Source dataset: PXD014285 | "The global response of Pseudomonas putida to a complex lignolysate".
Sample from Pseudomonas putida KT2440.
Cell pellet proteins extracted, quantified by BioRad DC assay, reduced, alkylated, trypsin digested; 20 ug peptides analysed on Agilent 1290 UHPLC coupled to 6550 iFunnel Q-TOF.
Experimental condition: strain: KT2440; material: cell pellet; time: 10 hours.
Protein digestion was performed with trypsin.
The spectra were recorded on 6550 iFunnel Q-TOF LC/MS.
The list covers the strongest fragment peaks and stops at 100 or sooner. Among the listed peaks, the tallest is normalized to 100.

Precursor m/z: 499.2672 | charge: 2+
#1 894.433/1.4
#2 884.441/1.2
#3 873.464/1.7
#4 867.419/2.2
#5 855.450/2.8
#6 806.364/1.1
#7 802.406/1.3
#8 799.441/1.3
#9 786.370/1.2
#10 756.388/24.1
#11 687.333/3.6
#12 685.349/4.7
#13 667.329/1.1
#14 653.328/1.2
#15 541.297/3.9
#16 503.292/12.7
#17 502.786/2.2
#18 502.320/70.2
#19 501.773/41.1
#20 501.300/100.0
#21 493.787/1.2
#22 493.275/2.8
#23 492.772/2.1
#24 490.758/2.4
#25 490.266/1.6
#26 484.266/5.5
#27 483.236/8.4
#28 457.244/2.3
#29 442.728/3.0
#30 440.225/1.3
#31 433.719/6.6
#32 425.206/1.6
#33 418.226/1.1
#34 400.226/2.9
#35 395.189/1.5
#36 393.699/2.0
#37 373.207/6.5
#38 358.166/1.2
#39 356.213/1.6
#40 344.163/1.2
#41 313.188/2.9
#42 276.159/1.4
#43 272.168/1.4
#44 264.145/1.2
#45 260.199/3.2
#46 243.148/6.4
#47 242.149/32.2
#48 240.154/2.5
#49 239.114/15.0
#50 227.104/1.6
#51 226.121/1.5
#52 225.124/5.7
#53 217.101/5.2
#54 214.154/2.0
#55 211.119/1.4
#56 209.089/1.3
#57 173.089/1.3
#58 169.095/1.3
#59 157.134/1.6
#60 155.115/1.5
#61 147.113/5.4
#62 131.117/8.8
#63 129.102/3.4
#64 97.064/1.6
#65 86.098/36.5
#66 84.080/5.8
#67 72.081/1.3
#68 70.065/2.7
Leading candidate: IQAGSPAPEK
ID confidence: 99%
Could also be: none in contention
Modifications: none
Monoisotopic mass: 996.5240 Da
Explained intensity: 32%
Cleavages seen: 7 of 9
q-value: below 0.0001
From protein: Translational regulator CsrA (csrA, Q88G93)
Residues: 51-60
Taxon: Pseudomonas putida
Measured neutral mass: 996.520 Da
Residues the ladder does not order: G4-S5, P6-A7
Fragment ions: P immonium 70.065; K-NH3 immonium 84.080; L/I immonium 86.098; y1-H2O 129.102; y1 147.113; a2 214.154; b2-NH3 225.124; b2 242.149; y2 276.159; b3 313.188; y3 373.207; PAPE internal 395.189; y9-H2O++ 433.719; y9++ 442.728; b5 457.244; precursor-H2O++ 490.266; precursor-NH3++ 490.758; y5 541.297; y7 685.349; y8 756.388; y9-NH3 867.419; y9 884.441